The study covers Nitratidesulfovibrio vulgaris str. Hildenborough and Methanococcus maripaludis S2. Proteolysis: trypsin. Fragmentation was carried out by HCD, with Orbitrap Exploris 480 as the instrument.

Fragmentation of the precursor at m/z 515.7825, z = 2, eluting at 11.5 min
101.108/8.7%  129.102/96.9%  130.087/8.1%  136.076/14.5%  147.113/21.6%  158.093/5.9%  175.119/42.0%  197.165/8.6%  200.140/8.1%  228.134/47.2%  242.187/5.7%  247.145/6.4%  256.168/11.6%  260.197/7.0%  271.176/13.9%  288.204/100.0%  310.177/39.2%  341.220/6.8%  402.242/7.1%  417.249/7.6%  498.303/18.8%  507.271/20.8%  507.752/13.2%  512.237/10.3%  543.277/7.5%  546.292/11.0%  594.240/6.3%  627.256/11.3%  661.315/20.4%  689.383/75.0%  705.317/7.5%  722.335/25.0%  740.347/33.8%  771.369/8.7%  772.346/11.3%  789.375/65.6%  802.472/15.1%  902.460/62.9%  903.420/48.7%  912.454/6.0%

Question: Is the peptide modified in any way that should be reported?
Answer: No modification to report.

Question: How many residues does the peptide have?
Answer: Residues: 8.

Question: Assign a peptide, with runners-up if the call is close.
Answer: {"KLQDEIER": "very high, 98%"}

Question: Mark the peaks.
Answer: [(789.375, "y6"), (902.460, "y7"), (175.119, "y1"), (507.271, "parent-NH3²⁺"), (661.315, "y5"), (772.346, "y6-NH3"), (546.292, "y4"), (101.108, "a1"), (771.369, "y6-H2O"), (417.249, "y3"), (158.093, "y1-NH3"), (242.187, "b2")]

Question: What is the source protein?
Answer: Phosphoenolpyruvate synthase (ppsA, Q6LY97, Methanococcus maripaludis), residues 54 to 61.

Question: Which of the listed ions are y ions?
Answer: y1, y3, y4, y5, y6 and y7.